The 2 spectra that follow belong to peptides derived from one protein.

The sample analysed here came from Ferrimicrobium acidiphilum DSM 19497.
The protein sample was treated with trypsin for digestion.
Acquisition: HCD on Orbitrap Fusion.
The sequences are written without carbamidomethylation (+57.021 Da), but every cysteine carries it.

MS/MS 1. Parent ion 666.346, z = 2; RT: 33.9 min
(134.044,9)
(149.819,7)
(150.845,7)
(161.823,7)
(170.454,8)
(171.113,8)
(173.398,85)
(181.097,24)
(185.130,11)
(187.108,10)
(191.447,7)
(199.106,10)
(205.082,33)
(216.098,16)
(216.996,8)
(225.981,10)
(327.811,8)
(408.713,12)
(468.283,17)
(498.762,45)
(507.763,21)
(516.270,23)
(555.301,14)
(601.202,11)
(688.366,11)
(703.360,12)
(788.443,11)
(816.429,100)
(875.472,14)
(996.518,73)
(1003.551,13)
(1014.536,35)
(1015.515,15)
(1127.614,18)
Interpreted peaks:
mz,ion
134.044,y1 +D
205.082,y2 +A
516.270,y5 +PTL
468.283,b5
688.366,b7 +GY
816.429,b8 +Q
1014.536,b10 +PT
1127.614,b11 +L
996.518,b10-H2O
171.113,internal AV
185.130,internal LA
Rank 1: LPSAVGYQPTLAD
Posterior probability: 98%
Alternatives: none

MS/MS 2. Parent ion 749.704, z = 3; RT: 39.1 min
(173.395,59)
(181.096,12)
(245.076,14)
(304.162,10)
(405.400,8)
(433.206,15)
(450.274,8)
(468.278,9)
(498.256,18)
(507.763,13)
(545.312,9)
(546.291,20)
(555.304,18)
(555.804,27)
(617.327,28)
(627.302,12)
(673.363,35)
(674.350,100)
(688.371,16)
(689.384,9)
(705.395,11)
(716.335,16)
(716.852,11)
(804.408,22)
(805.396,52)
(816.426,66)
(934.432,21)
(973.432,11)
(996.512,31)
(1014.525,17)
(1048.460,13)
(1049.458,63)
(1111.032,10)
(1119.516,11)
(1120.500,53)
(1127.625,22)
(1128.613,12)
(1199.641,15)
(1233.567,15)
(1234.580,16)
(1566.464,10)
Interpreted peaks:
mz,ion
304.162,y2 +ER
433.206,y3 +Q[Deamidated]
546.291,y4 +L
617.327,y5 +A
674.350,y6 +G
805.396,y7 +M
934.432,y8 +E
1049.458,y9 +D
1120.500,y10 +A
1233.567,y11 +L
716.335,y13^2+ +PT
468.278,b5
688.371,b7 +GY
816.426,b8 +Q
1014.525,b10 +PT
1127.625,b11 +L
450.274,b5-H2O
996.512,b10-H2O
245.076,internal DE
498.256,internal PTLAD
627.302,internal PTLADE
1234.580,y11 isotope
Rank 1: LPSAVGYQPTLADEMGALQ[Deamidated]ER
Posterior probability: 98%
Alternatives: none

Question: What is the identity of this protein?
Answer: ATP synthase subunit beta (atpD1, A0A0D8FYN2).

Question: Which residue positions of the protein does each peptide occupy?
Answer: LPSAVGYQPTLAD (282-294), LPSAVGYQPTLADEMGALQER (282-302).

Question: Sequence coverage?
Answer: They account for 21 of the protein's 482 residues (4%).